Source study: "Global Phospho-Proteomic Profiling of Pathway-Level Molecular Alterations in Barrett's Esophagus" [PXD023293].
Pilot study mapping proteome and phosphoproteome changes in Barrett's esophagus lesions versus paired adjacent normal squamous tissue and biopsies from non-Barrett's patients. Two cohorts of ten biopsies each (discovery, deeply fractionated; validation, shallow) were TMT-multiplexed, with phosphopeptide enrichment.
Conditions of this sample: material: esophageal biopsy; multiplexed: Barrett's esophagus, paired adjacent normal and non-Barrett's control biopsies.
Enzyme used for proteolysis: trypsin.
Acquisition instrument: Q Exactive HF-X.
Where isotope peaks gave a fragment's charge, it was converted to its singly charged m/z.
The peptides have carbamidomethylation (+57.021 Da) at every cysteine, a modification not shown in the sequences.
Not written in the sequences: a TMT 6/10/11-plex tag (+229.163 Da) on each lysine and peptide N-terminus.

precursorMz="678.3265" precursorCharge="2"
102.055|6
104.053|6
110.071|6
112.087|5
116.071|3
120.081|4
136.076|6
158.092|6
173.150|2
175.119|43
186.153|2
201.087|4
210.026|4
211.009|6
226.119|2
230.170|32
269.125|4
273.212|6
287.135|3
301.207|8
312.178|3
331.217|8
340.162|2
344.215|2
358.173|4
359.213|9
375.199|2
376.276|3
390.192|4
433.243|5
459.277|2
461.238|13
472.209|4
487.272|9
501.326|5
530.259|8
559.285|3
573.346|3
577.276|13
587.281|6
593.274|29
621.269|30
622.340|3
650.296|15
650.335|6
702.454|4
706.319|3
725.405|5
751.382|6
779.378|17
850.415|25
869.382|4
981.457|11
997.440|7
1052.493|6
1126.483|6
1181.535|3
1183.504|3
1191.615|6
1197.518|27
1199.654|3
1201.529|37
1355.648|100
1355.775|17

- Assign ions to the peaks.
    175.119 y1 +R
  375.199 y3 +AE
  577.276 y5 +AM
  706.319 y6 +E
  869.382 y7 +Y
  997.440 y8 +Q
  359.213 b1 +E
  487.272 b2 +Q
  650.335 b3 +Y
  779.378 b4 +E
  850.415 b5 +A
  981.457 b6 +M
  1052.493 b7 +A
  1181.535 b8 +E
  158.092 y1-NH3
  287.135 y2-NH3
  358.173 y3-NH3
  331.217 a1
  459.277 a2
  622.340 a3
  751.382 a4
  1355.648 parent
  102.055 imm E
  104.053 imm M
  112.087 imm R-NH3
  136.076 imm Y
  230.170 tag ion

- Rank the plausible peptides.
  EQYEAMAER - confident

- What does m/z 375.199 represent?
  m/z 375.199 is due to y3, that is, the last 3 residues (AER), charge 1+.

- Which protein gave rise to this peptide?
  Keratin, type I cytoskeletal 13 (KRT13, P13646), residues 279 to 287.